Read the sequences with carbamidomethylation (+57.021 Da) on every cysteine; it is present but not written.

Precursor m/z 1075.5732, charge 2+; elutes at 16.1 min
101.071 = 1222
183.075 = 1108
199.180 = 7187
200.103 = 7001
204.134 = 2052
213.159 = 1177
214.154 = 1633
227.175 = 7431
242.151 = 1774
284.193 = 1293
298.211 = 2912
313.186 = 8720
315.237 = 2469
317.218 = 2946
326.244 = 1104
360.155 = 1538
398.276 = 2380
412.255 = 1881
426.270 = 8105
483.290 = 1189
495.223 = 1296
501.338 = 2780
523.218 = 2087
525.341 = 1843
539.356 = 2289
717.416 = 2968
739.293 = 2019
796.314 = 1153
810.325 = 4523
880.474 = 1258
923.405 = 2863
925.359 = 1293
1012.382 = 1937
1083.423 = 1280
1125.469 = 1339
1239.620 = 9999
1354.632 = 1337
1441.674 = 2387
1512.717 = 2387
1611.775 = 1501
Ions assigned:
204.134  y2
317.218  y3
501.338  y5
717.416  y7
880.474  y8
1239.620  y11
1354.632  y12
1441.674  y13
1512.717  y14
1611.775  y15
227.175  b2
298.211  b3
426.270  b4
539.356  b5
199.180  a2
398.276  a4
200.103  int. AQ
213.159  int. IV
214.154  int. QI-CO
242.151  int. QI
284.193  int. IVA
313.186  int. IAQ
360.155  int. PDF
412.255  int. AQIV
523.218  int. PDFY
739.293  int. PDFYSE
101.071  imm(Q)
Putative IDs:
- LIAQIVASDPDFYSEAILGK (0.99)
PTMs: none
Molecular formula: C99H156N22O31
Precursor error: +0.5 ppm
Matched intensity: 79%
Backbone bonds with an ion: 13 of 19
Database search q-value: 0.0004
Measured neutral mass: 2149.132 Da
Stretches of unproven order: P10-F12, S14-E15, A16-I17, G19-K20

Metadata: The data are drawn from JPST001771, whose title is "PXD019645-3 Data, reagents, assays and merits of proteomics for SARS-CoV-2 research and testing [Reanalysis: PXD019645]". Experimental condition: material: cells. For digestion, trypsin was used. MS instrument: Orbitrap Fusion Lumos.